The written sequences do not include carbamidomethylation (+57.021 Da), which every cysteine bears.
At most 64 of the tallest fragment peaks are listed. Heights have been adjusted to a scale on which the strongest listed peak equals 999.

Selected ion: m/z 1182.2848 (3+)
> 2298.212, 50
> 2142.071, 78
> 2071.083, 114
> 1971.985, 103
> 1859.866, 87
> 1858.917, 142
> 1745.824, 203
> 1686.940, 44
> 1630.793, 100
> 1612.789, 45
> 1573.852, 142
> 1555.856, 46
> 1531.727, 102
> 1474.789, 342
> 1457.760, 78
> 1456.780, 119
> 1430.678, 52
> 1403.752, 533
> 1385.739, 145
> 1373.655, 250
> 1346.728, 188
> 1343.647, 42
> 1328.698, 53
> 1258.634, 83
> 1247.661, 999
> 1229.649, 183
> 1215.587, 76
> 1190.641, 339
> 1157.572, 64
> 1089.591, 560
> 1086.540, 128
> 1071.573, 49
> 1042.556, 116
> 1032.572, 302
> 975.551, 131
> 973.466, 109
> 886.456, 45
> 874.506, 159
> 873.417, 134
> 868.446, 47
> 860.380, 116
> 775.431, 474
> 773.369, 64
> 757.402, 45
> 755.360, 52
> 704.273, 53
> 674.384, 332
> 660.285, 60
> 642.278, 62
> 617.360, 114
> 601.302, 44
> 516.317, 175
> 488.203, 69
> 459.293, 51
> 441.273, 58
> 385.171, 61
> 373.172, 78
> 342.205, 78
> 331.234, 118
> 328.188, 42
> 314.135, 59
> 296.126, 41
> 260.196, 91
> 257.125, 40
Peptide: ETTAQEILRDTDGTVDILVAGVGTGGTVTGTGQALK [secure]
Modifications: none
Formula: C149H254N42O57
Mass error: +1.6 ppm
Backbone bonds with an ion: 29 of 35
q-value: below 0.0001
Measured neutral mass: 3543.833 Da
Order not fixed by the main ion series: E1-E6, L35-K36
Fragment assignments: 1247.66 [y14]; 1089.59 [y12]; 1403.75 [y16]; 775.43 [y8]; 1474.79 [y17]; 1190.64 [y13]; 674.38 [y7]; 1032.57 [y11]; 1373.66 [b12]; 1745.82 [b16]; 1346.73 [y15]; 1229.65 [y14-H2O]; 516.32 [y5]; 874.51 [y9]; 1385.74 [y16-H2O]; 1858.92 [b17]; 1573.85 [y18]; 873.42 [b16^2]; 975.55 [y10]; 1456.78 [y17-H2O]; 331.23 [y3]; 1042.56 [b9]; 617.36 [y6]; 1971.99 [b18]; 1531.73 [b14]; 1630.79 [b15]; 260.20 [y2]; 1258.63 [b11]; 373.17 [internal DGTV]; 342.21 [internal DIL]; 1457.76 [y17-NH3]; 1157.57 [b10]; 773.37 [b7]; 642.28 [b6-H2O]; 385.17 [b4-H2O]; 660.29 [b6]; 314.14 [b3-H2O]; 441.27 [internal VDIL]; 755.36 [b7-H2O]; 1430.68 [b13]; 459.29 [y4]; 1071.57 [y12-H2O]; 868.45 [b8-H2O]; 1555.86 [y18-H2O]; 886.46 [b8]; 1612.79 [b15-H2O]; 1686.94 [y19]; 328.19 [internal VDI]; 257.13 [internal GQA]

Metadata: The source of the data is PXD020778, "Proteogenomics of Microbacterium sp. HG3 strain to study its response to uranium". The sample was obtained from Microbacterium sp. Recorded for this sample: strain: HG3. Peptides were generated by digestion with trypsin. These spectra were measured on Q Exactive HF.